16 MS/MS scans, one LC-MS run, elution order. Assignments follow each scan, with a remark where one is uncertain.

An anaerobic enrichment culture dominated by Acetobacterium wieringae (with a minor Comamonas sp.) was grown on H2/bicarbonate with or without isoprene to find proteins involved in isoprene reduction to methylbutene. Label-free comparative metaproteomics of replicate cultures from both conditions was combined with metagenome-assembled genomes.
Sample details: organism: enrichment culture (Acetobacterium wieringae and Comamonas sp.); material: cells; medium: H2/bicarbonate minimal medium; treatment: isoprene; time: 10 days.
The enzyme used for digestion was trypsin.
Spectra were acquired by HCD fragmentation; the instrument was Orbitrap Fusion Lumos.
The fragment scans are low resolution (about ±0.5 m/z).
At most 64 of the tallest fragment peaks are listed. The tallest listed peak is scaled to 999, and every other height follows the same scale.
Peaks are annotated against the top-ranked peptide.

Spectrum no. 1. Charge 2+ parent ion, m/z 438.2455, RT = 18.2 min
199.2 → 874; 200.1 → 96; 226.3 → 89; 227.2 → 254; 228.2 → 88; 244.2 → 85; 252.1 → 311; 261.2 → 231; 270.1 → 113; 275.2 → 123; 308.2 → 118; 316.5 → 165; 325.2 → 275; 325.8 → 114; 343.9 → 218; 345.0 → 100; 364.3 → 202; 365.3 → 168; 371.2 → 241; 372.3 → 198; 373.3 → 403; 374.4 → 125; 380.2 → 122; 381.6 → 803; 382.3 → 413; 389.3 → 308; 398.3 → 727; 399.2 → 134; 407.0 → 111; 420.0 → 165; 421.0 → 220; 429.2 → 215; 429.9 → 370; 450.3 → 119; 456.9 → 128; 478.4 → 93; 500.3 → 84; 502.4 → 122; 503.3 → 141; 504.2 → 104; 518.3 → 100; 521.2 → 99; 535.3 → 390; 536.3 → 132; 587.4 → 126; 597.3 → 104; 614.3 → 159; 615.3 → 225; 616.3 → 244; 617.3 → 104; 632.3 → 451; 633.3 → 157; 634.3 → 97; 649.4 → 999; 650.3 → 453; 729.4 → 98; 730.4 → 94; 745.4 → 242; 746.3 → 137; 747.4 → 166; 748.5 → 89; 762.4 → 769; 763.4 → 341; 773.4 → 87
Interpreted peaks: 261.2 = y2 +NK, 398.3 = y3 +H, 535.3 = y4 +H, 649.4 = y5 +N, 325.2 = y5^2+, 762.4 = y6 +L, 381.6 = y6^2+, 227.2 = b2 +IL, 478.4 = b4 +NH, 615.3 = b5 +H, 729.4 = b6 +N, 244.2 = y2-NH3, 380.2 = y3-H2O, 745.4 = y6-NH3, 199.2 = a2, 429.2 = prec-H2O^2+, 399.2 = y3 iso1, 536.3 = y4 iso1, 650.3 = y5 iso1, 746.3 = y6-NH3 iso1, 763.4 = y6 iso1
Top candidate: ILNHHNK
Confidence: 95%
Runners-up: nothing close

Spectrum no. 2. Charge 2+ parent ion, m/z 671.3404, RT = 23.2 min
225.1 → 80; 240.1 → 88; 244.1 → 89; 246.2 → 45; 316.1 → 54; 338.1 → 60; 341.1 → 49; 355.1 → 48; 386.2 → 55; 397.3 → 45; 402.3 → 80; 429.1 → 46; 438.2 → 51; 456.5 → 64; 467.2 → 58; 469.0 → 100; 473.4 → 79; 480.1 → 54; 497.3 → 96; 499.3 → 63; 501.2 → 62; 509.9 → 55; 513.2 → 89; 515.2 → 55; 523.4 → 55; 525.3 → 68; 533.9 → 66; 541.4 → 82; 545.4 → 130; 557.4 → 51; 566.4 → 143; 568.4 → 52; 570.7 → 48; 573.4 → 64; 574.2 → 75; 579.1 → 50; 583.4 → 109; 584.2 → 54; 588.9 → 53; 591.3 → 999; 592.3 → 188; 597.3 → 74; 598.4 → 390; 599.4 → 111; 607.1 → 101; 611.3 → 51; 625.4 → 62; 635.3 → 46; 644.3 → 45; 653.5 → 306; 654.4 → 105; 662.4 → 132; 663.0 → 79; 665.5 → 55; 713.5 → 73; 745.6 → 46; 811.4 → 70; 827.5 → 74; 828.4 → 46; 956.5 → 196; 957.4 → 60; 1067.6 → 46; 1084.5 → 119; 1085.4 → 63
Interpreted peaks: 402.3 = y3 +INR, 501.2 = y4 +V, 598.4 = y5 +P, 713.5 = y6 +D, 827.5 = y7 +N, 956.5 = y8 +E, 1084.5 = y9 +Q, 607.1 = y10^2+ +K, 386.2 = b3 +EKQ, 515.2 = b4 +E, 1067.6 = y9-NH3, 240.1 = b2-H2O, 497.3 = b4-H2O, 611.3 = b5-H2O, 662.4 = prec-H2O^2+, 599.4 = y5 iso1, 828.4 = y7 iso1, 957.4 = y8 iso1, 1085.4 = y9 iso1
Top candidate: EKQENDPVINR
Confidence: 99%
Runners-up: nothing close

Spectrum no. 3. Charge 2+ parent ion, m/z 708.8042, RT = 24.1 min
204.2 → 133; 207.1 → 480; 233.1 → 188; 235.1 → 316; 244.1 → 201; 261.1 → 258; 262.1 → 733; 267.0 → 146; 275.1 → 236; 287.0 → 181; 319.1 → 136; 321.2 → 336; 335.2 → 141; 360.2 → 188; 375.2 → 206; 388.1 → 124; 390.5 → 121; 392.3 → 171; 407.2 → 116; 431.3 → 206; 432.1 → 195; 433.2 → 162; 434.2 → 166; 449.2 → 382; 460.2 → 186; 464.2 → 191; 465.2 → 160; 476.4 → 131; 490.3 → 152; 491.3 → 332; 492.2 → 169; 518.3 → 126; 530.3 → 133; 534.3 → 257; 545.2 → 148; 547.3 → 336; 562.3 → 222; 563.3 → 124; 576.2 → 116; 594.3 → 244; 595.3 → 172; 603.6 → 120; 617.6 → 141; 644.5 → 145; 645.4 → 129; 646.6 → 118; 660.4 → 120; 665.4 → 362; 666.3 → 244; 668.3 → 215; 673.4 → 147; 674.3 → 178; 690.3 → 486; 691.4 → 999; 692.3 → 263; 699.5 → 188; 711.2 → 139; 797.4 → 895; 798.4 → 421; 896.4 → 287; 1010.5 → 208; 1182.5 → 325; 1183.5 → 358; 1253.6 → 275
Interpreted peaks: 261.1 = y2 +NK, 375.2 = y3 +N, 490.3 = y4 +D, 547.3 = y5 +G, 797.4 = y7 +SY, 896.4 = y8 +V, 1010.5 = y9 +N, 1182.5 = y11 +GD, 1253.6 = y12 +A, 235.1 = b2 +YA, 407.2 = b4 +GD, 244.1 = y2-NH3, 207.1 = a2, 798.4 = y7 iso1
Top candidate: YAGDNVSYGDNNK
Confidence: 99%
Runners-up: nothing close

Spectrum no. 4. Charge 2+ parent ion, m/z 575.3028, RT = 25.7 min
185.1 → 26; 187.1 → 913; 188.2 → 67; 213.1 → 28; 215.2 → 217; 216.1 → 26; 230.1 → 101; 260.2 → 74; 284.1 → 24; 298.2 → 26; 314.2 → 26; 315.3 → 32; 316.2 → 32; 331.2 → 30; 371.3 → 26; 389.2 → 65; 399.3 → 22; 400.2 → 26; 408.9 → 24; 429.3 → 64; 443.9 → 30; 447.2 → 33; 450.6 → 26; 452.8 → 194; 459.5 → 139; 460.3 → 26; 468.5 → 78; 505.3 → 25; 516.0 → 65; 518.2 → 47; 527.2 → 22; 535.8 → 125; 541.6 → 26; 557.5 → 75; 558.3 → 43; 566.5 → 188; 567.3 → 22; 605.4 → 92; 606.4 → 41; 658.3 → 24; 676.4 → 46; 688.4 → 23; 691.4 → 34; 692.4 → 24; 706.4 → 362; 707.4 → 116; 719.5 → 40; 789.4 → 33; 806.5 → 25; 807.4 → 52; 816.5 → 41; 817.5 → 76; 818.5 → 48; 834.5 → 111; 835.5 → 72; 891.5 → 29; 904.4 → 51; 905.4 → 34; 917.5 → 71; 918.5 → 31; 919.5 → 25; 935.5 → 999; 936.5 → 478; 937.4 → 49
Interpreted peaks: 260.2 = y2 +LK, 389.2 = y3 +E, 518.2 = y4 +E, 605.4 = y5 +S, 706.4 = y6 +T, 834.5 = y7 +Q, 935.5 = y8 +T, 215.2 = b2 +TI, 371.3 = y3-H2O, 688.4 = y6-H2O, 816.5 = y7-H2O, 917.5 = y8-H2O, 459.5 = y8-H2O^2+, 298.2 = b3-H2O, 187.1 = a2, 566.5 = prec-H2O^2+, 606.4 = y5 iso1, 707.4 = y6 iso1, 835.5 = y7 iso1, 936.5 = y8 iso1
Top candidate: TITQTSEELK
Confidence: 99%
Runners-up: nothing close

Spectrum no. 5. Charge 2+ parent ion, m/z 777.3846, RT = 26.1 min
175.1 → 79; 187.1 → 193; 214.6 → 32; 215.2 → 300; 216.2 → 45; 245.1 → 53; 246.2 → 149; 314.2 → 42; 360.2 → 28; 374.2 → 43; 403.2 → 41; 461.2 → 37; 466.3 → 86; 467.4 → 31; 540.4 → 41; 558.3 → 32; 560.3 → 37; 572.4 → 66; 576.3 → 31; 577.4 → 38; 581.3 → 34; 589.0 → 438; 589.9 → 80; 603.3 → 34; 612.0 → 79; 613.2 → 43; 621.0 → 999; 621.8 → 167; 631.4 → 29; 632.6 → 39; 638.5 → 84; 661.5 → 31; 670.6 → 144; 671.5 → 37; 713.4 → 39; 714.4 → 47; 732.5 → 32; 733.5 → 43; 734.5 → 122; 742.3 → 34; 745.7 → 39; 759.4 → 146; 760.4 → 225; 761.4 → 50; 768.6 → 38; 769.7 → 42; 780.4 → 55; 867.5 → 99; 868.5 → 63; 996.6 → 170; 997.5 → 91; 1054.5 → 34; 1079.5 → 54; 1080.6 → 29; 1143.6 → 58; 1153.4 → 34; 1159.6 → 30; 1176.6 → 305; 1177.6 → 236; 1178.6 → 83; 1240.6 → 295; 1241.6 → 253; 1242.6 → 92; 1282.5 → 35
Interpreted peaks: 175.1 = y1 +R, 466.3 = y3 +YK, 581.3 = y4 +D, 780.4 = y6 +AQ, 867.5 = y7 +S, 996.6 = y8 +E, 1143.6 = y9 +M[+15.9949], 572.4 = y9^2+, 1240.6 = y10 +P, 621.0 = y10^2+, 670.6 = y11^2+ +V, 215.2 = b2 +TI, 314.2 = b3 +V, 558.3 = b5 +PM[+15.9949], 540.4 = b5-H2O, 187.1 = a2, 467.4 = y3 iso1, 868.5 = y7 iso1, 997.5 = y8 iso1, 1241.6 = y10 iso1
Top candidate: TIVPM[+15.9949]ESAQDYKR
Confidence: 99%
Runners-up: nothing close

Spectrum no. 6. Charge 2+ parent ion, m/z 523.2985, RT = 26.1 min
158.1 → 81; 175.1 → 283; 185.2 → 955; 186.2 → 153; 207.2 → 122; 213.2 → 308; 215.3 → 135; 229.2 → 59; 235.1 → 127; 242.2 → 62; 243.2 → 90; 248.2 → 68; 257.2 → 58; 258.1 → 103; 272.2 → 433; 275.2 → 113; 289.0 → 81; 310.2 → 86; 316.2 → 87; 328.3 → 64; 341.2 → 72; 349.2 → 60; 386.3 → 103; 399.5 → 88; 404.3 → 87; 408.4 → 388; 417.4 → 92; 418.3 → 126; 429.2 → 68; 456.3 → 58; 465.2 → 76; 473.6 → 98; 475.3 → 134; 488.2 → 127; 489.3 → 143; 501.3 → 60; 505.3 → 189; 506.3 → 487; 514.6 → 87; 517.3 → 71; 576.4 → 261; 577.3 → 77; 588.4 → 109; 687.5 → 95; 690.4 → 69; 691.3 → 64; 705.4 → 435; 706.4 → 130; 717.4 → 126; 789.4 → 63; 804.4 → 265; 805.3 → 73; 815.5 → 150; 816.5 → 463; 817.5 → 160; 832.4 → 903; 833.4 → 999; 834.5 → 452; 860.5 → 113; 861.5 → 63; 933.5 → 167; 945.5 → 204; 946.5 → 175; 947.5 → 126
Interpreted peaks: 248.2 = y2 +TK, 418.3 = y4 +GL, 475.3 = y5 +G, 576.4 = y6 +T, 705.4 = y7 +E, 833.4 = y8 +Q, 417.4 = y8^2+, 946.5 = y9 +L, 213.2 = b2 +VL, 341.2 = b3 +Q, 229.2 = y5-H2O^2+, 815.5 = y8-H2O, 816.5 = y8-NH3, 408.4 = y8-H2O^2+, 185.2 = a2, 514.6 = prec-H2O^2+, 577.3 = y6 iso1, 706.4 = y7 iso1, 817.5 = y8-NH3 iso1, 834.5 = y8 iso1, 947.5 = y9 iso1
Top candidate: VLQETGGLTK
Confidence: 95%
Runners-up: nothing close

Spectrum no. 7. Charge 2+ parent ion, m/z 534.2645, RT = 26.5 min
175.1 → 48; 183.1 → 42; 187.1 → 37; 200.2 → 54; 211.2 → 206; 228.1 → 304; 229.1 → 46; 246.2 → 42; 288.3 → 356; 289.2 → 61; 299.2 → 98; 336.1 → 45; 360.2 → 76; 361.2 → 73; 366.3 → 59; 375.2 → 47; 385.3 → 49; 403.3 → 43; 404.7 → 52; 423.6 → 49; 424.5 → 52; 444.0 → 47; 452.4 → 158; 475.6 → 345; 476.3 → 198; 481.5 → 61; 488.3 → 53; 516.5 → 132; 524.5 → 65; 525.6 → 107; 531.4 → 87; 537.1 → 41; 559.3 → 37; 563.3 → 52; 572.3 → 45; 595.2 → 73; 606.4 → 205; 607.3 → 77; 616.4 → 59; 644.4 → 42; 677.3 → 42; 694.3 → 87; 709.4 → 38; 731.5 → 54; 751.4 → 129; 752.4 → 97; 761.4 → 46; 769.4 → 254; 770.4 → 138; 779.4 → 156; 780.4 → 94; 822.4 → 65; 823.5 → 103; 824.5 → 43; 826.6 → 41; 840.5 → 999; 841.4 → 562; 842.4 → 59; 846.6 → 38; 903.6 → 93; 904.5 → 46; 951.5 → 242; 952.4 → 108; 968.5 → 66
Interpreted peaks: 246.2 = y2 +VK, 360.2 = y3 +N, 606.4 = y5 +MD, 769.4 = y6 +Y, 385.3 = y6^2+, 840.5 = y7 +A, 968.5 = y8 +Q, 228.1 = b2 +VQ, 299.2 = b3 +A, 751.4 = y6-H2O, 823.5 = y7-NH3, 951.5 = y8-NH3, 211.2 = b2-NH3, 200.2 = a2, 525.6 = prec-H2O^2+, 607.3 = y5 iso1, 770.4 = y6 iso1, 824.5 = y7-NH3 iso1, 841.4 = y7 iso1, 952.4 = y8-NH3 iso1
Top candidate: VQAYMDNVK
Confidence: 95%
Runners-up: nothing close

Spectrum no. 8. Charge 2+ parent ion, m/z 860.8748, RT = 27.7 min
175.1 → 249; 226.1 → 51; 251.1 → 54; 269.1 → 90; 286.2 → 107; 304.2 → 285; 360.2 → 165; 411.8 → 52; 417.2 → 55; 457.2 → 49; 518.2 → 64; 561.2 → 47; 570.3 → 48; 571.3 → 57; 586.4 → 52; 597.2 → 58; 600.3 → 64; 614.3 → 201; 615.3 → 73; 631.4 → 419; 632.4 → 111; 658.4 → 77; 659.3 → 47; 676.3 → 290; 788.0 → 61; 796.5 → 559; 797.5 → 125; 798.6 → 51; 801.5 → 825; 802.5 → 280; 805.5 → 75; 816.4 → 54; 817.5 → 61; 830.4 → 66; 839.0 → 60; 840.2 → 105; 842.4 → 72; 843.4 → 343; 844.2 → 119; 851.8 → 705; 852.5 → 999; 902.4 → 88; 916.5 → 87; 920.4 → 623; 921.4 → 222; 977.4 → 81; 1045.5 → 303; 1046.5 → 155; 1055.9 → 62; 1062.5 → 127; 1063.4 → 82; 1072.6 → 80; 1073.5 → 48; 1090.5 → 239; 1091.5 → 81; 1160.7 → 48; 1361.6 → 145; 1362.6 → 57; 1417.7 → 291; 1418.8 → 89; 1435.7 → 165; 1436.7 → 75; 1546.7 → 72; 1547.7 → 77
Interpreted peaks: none made
Top candidate: not identified

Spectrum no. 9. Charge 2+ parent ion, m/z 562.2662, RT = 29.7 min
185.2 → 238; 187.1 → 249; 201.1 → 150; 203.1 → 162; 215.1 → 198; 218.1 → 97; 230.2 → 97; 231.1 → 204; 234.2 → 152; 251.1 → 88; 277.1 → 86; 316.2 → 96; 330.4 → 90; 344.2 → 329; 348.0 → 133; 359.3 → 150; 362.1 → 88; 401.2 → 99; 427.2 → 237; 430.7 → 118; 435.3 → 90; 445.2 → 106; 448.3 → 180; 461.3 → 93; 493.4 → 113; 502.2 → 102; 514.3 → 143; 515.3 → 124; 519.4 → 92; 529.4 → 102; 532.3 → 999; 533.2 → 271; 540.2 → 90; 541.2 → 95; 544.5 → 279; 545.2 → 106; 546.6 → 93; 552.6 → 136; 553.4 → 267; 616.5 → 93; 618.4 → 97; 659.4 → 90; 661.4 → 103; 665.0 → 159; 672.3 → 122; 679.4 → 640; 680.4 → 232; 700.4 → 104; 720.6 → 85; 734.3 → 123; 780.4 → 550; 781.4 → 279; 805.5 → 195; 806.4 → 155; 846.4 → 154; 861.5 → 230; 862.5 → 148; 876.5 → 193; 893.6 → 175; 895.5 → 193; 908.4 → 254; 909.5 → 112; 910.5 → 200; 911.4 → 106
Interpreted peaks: 435.3 = y4, 532.3 = y5 +P, 679.4 = y6 +F, 780.4 = y7 +T, 893.6 = y8 +L, 231.1 = b2 +DD, 344.2 = b3 +L, 445.2 = b4 +T, 514.3 = y5-H2O, 876.5 = y8-NH3, 427.2 = b4-H2O, 203.1 = a2, 316.2 = a3, 661.4 = y6-H2O or a6, 553.4 = prec-H2O^2+, 533.2 = y5 iso1, 680.4 = y6 iso1, 781.4 = y7 iso1
Top candidate: DDLTFPSSNK
Confidence: 95%
Runners-up: nothing close

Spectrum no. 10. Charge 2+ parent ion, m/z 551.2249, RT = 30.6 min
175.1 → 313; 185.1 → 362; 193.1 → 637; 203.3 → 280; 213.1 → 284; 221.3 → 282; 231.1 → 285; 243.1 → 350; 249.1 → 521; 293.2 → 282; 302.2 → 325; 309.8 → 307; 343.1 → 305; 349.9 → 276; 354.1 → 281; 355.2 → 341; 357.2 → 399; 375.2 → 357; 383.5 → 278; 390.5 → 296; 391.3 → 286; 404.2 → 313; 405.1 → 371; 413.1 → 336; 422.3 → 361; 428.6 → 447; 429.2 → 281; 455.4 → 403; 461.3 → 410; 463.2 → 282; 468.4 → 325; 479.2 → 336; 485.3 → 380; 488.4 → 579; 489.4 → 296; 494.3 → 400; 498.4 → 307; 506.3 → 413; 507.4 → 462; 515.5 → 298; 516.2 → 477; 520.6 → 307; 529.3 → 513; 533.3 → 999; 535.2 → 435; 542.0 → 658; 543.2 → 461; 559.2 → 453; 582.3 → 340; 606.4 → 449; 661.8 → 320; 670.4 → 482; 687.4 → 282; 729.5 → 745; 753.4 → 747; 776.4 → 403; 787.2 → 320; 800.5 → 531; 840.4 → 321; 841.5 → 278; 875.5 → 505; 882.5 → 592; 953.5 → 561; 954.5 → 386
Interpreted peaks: none made
Top candidate: none found

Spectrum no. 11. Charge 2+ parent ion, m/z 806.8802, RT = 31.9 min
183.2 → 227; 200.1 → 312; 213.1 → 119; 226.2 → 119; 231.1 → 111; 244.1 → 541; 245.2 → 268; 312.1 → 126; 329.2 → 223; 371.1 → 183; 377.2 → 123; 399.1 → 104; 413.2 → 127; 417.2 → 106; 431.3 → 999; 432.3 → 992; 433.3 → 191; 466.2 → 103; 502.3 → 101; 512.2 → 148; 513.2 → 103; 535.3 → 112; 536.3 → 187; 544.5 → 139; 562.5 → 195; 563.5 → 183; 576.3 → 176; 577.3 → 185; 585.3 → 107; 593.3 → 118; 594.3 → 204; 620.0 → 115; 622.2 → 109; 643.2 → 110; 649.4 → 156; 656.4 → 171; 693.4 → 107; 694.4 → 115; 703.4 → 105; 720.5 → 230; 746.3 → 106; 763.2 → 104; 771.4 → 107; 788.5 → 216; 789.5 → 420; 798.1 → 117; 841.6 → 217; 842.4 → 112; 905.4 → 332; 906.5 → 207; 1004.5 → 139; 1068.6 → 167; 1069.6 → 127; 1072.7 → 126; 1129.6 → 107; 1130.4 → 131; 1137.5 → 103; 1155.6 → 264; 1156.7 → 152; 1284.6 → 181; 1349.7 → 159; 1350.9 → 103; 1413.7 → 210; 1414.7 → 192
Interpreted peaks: 536.3 = y4, 649.4 = y5 +L, 720.5 = y6 +A, 905.4 = y8 +GQ, 1068.6 = y9 +Y, 1155.6 = y10 +S, 1284.6 = y11 +E, 1413.7 = y12 +E, 771.4 = y13^2+ +Q, 200.1 = b2 +AQ, 329.2 = b3 +E, 703.4 = y6-NH3, 183.2 = b2-NH3, 312.1 = b3-NH3, 798.1 = prec-H2O^2+, 906.5 = y8 iso1, 1069.6 = y9 iso1, 1156.7 = y10 iso1, 1414.7 = y12 iso1
Top candidate: AQEESYGQALM[+15.9949]EIK
Confidence: 99%
Runners-up: nothing close

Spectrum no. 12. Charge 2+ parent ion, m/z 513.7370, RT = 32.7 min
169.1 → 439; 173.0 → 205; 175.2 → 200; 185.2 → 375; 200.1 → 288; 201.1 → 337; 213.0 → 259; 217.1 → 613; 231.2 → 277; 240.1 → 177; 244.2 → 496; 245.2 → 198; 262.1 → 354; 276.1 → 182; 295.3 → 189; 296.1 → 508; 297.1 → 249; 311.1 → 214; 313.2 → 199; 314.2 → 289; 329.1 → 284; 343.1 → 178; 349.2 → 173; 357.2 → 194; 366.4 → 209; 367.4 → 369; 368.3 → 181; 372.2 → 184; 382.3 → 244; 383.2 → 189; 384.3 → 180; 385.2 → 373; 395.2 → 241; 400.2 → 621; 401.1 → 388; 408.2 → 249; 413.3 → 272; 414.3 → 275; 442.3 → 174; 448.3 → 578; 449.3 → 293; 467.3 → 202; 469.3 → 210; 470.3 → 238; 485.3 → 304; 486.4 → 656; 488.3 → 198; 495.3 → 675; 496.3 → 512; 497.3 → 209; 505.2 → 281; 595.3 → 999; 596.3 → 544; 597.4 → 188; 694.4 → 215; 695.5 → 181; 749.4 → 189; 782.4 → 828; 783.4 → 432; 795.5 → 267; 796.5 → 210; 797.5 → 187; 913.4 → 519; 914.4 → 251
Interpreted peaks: none made
Top candidate: not identified

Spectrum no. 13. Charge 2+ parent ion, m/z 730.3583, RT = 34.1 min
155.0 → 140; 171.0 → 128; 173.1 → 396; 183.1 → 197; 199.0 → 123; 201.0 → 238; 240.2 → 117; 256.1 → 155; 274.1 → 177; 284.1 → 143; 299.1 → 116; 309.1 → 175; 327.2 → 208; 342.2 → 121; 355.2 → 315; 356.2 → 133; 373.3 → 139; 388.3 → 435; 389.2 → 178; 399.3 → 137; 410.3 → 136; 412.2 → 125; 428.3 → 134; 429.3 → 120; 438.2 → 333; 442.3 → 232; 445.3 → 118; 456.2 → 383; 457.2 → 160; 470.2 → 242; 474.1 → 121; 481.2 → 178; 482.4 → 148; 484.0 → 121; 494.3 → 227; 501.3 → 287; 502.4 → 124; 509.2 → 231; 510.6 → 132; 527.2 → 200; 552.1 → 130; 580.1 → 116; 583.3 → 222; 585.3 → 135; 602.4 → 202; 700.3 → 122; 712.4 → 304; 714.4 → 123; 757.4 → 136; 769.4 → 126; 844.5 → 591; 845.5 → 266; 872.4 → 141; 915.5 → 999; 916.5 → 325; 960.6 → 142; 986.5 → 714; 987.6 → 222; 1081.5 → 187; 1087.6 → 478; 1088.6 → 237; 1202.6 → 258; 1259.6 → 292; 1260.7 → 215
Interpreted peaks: 388.3 = y4, 501.3 = y5 +L, 844.5 = y8 +DPM, 915.5 = y9 +A, 986.5 = y10 +A, 1087.6 = y11 +T, 1202.6 = y12 +D, 1259.6 = y13 +G, 201.0 = b2 +EA, 373.3 = b4 +GD, 474.1 = b5 +T, 712.4 = y7-NH3, 183.1 = b2-H2O, 240.2 = b3-H2O, 355.2 = b4-H2O, 456.2 = b5-H2O, 527.2 = b6-H2O, 173.1 = a2, 457.2 = b5-H2O iso1, 502.4 = y5 iso1, 845.5 = y8 iso1, 916.5 = y9 iso1, 987.6 = y10 iso1, 1088.6 = y11 iso1, 1260.7 = y13 iso1
Top candidate: EAGDTAADPMLGALK
Confidence: 99%
Runners-up: nothing close

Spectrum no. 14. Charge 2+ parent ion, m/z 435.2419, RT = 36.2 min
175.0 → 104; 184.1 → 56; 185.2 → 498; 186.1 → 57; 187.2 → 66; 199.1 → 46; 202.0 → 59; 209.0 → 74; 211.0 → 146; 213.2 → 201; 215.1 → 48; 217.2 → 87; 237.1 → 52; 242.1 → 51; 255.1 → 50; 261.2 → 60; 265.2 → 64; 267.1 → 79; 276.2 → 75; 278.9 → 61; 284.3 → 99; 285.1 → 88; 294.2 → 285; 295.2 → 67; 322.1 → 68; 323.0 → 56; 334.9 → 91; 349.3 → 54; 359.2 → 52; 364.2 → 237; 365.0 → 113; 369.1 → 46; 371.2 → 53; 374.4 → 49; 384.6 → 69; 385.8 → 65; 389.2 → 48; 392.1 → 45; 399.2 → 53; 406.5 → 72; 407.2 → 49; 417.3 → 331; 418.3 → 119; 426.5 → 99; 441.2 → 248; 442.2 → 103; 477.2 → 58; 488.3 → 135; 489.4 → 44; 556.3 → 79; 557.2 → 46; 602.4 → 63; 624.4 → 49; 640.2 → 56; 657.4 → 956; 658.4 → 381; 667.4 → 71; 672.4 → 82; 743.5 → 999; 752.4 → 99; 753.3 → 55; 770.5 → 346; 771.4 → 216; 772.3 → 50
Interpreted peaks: 294.2 = y2 +FK, 441.2 = y3 +F, 556.3 = y4 +D, 657.4 = y5 +T, 770.5 = y6 +L, 213.2 = b2 +VL, 276.2 = y2-H2O, 752.4 = y6-H2O, 185.2 = a2, 426.5 = prec-H2O^2+, 442.2 = y3 iso1, 658.4 = y5 iso1, 771.4 = y6 iso1
Top candidate: VLTDFFK
Confidence: 80%
Runners-up: nothing close

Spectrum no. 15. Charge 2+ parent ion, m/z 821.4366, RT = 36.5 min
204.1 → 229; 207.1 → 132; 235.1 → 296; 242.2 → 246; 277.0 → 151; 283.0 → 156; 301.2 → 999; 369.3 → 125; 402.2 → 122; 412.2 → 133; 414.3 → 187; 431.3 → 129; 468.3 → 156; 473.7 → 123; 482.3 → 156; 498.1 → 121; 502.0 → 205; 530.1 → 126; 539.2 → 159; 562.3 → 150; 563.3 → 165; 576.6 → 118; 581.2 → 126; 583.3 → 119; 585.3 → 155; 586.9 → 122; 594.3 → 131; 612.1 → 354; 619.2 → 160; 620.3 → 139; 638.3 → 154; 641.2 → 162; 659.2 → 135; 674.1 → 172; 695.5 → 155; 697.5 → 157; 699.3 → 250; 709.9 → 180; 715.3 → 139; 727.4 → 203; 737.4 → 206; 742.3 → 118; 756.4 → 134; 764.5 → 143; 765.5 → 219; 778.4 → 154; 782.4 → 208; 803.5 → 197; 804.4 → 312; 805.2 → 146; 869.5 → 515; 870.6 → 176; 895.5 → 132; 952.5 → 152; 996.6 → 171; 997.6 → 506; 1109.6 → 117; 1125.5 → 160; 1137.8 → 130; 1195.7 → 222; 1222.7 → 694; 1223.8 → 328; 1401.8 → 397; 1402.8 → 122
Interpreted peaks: none made
Top candidate: unidentified

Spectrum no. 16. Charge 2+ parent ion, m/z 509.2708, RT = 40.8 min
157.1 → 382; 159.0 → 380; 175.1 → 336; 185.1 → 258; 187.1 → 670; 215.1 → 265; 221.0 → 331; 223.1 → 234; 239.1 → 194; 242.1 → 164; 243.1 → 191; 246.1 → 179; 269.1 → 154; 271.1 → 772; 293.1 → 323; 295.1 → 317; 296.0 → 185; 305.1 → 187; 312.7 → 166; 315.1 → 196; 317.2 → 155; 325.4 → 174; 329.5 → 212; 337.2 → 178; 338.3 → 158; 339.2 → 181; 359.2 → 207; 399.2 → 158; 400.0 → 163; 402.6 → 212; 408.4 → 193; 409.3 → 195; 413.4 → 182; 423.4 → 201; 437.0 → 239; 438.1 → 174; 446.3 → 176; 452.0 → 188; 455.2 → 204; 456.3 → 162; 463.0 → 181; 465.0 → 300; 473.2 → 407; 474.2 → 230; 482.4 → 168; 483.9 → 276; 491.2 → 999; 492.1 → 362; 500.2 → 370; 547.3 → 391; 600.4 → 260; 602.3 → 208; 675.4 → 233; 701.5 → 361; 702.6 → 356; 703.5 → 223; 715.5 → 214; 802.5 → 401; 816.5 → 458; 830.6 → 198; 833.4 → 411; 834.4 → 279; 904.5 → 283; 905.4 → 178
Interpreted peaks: none made
Top candidate: none found